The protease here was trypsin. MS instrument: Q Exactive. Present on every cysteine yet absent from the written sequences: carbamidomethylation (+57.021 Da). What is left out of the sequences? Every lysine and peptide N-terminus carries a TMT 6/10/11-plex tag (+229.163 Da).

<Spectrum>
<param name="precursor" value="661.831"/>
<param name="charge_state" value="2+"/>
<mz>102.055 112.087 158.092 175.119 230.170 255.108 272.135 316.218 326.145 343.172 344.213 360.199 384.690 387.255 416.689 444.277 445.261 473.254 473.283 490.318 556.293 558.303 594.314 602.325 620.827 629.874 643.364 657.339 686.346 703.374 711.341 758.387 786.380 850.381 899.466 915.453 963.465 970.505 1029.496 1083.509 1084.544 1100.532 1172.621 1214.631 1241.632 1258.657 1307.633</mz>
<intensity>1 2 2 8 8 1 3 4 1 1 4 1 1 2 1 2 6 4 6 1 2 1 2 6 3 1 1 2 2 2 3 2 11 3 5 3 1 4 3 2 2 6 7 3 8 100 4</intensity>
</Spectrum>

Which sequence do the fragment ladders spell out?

The precursor's neutral mass is 1321.647 Da, given m/z 661.831 and charge 2+.

y-ion ladder, read starting at the C-terminus, from H2O plus a proton (19.018):
y1 175.119: +156.101 = R
y3 360.199: +185.080 = a gap that may be A + N, or G + Q (this step gives no order)
y4 473.283: +113.084 = L/I
y5 602.325: +129.042 = E
y6 703.374: +101.049 = T
Difference between MH+ and the last y ion: 619.28 = a gap, left open

Take a proton (1.007) as the start and read the b series from the N-terminus:
b1 344.213: +343.206 = N with the terminal +229.16
b2 473.254: +129.041 = E
b? 850.381: +377.127 = a gap, left open
b? 963.465: +113.084 = L/I
Gap between the last b ion and the whole peptide (MH+, less water): 341.18 = a gap, left open

Across the two ladders, b 473.254 to the complement of y 703.374: 147.03 = M(+15.99)

From these steps alone: NEM(ox)TEL(185.080 Da)R. Leu and Ile weigh the same, so both are written L.

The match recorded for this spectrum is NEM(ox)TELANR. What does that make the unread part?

185.080 Da is AN, whose residues add up to 185.080.
Whole peptide: calculated 1321.650 Da, measured 1321.647.

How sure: 99%
Explained peaks: 175.119 [y1], 360.199 [y3], 473.283 [y4], 602.325 [y5], 703.374 [y6], 344.213 [b1], 473.254 [b2], 850.381 [b5], 963.465 [b6], 158.092 [y1-NH3], 272.135 [y2-NH3], 343.172 [y3-NH3], 686.346 [y6-NH3], 915.453 [y8-CH4SO], 556.293 [b3-CH4SO], 657.339 [b4-CH4SO], 786.380 [b5-CH4SO], 899.466 [b6-CH4SO], 970.505 [b7-CH4SO], 1084.544 [b8-CH4SO], 316.218 [a1], 445.261 [a2], 102.055 [imm E], 112.087 [imm R-NH3], 230.170 [tag ion]